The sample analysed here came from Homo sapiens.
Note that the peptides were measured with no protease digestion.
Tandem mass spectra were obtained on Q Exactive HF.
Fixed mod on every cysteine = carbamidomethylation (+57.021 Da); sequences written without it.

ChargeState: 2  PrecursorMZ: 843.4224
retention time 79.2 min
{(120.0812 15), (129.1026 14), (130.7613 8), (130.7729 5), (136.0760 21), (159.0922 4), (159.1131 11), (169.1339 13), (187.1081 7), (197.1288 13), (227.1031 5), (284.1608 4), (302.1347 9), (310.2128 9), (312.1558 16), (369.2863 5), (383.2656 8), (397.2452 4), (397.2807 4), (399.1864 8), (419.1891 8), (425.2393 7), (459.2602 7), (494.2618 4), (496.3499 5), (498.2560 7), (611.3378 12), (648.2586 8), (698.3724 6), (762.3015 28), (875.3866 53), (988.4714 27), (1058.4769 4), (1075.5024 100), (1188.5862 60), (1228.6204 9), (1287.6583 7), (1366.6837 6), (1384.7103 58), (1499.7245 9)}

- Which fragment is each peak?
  [(159.1131, "a2"), (169.1339, "int(PV-CO)"), (187.1081, "b2"), (197.1288, "int(PV)"), (302.1347, "b3"), (310.2128, "int(PVL)"), (312.1558, "int(VDP)"), (397.2452, "int(PVLS)"), (399.1864, "b4"), (419.1891, "y3"), (425.2393, "int(DPVL)"), (498.2560, "b5"), (611.3378, "b6"), (648.2586, "y5"), (698.3724, "b7"), (762.3015, "y6"), (875.3866, "y7"), (988.4714, "y8"), (1058.4769, "y9-NH3"), (1075.5024, "y9"), (1188.5862, "y10"), (1287.6583, "y11"), (1384.7103, "y12"), (1499.7245, "y13")]

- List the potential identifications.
  1. SVDPVLSILNNDERD | 0.99

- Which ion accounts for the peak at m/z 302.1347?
  mz=302.1347; ion=b3; description=the first 3 residues (SVD), charge 1+

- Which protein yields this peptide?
  Mini-chromosome maintenance complex-binding protein (MCMBP, Q9BTE3), residues 263 to 277.

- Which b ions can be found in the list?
  b2, b3, b4, b5, b6 and b7.